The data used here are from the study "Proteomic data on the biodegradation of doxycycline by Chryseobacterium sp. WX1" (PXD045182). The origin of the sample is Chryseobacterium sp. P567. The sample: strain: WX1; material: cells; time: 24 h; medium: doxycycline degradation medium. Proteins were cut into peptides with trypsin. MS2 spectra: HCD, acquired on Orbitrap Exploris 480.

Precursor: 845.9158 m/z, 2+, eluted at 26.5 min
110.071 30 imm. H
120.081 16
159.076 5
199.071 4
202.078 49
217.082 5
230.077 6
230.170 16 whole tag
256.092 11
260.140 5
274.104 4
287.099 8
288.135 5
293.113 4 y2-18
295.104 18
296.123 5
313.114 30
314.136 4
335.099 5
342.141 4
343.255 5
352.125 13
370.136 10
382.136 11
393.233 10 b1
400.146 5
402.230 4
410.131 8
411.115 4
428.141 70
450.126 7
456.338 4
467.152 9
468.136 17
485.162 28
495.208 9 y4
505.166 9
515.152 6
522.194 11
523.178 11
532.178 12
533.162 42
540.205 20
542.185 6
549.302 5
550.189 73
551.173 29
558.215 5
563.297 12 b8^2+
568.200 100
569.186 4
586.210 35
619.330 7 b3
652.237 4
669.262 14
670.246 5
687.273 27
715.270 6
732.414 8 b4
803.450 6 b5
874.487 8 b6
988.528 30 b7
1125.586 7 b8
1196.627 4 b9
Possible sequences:
#1 [TMT6plex]-YPEIAANHAPSEY (likely)
Observed mass: 1689.817 Da